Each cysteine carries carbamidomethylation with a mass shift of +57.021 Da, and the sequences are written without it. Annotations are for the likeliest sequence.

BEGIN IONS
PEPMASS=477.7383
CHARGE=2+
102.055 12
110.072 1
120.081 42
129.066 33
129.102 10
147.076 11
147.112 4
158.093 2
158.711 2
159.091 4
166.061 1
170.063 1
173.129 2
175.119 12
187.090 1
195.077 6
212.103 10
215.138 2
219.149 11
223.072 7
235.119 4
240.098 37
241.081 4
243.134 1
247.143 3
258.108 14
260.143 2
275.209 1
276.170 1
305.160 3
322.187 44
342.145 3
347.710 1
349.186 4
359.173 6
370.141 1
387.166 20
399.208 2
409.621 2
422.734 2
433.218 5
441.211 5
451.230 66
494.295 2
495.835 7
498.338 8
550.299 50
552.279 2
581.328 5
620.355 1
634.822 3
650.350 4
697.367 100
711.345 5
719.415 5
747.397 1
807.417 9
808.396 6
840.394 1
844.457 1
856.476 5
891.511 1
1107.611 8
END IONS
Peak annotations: 102.055 -> a(1), 120.081 -> immonium F, 158.093 -> y(1)-NH3, 175.119 -> y(1), 219.149 -> int(FV-CO), 240.098 -> b(2)-H2O, 241.081 -> b(2)-NH3, 247.143 -> int(FV), 258.108 -> b(2), 305.160 -> y(2)-NH3, 322.187 -> y(2), 349.186 -> y(5)^2+, 387.166 -> b(3)-H2O, 433.218 -> y(3)-H2O, 451.230 -> y(3), 550.299 -> y(4), 697.367 -> y(5), 807.417 -> y(6)-H2O, 808.396 -> y(6)-NH3
Sequence: EQFVEFR - 99%
Calculated mass: 953.4607 Da
Precursor mass error: +1.4 ppm
Bond coverage: 5 of 6
Protein: Calumenin (CALU, O43852)
Order not shown by the fragments: E1-Q2

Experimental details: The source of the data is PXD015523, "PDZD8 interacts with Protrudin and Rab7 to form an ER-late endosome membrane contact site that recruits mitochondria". Species sampled: Homo sapiens. The sample: strain: HCT116; material: cells; treatment: DSP crosslinking; extract: immunoprecipitation, on-bead tryptic digest. The digest was prepared with trypsin. Acquired on Q Exactive Plus. Multiply charged fragments may be listed at their singly charged m/z, since the data were charge-deconvoluted.